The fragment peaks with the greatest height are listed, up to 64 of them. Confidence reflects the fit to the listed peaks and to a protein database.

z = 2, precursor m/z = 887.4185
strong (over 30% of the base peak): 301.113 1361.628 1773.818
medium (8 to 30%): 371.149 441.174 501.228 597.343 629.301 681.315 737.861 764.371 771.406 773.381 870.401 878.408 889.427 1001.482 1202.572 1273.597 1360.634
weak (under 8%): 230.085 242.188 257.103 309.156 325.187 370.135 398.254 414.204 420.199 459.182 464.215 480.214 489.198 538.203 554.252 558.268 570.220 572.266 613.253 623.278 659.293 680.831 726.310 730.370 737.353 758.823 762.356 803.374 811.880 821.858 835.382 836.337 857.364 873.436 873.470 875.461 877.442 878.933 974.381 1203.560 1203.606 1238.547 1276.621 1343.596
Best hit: DNALSASNETSSAEHLK
Match confidence: 99%
Modifications: none; Theoretical neutral mass: 1772.8177 Da; Source protein: Unconventional myosin-IXa (MYO9A, B2RTY4); Residues: 1371-1387; Observed mass: 1772.822 Da; Order not fixed by the main ion series: D1-A3, E9-T10, A13-K17
Fragment ions: 242.188 (y2-H2O), 301.113 (b3), 414.204 (b4), 501.228 (b5), 554.252 (b6-H2O), 558.268 (y10++), 572.266 (b6), 597.343 (y5), 659.293 (b7), 680.831 (y13++), 737.353 (y14++), 764.371 (y15-NH3++), 771.406 (y7), 878.408 (p-H2O++), 1001.482 (y9), 1202.572 (y11), 1273.597 (y12), 1343.596 (y13-NH3), 1360.634 (y13), 1773.818 (p)

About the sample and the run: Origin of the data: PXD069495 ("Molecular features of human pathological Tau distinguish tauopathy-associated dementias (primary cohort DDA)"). Sample organism: Homo sapiens. Conditions of this sample: material: cerebral cortex; clinical group: chronic traumatic encephalopathy; extract: sarkosyl-insoluble fraction. The sample was digested using trypsin. Note that the instrument was timsTOF Pro.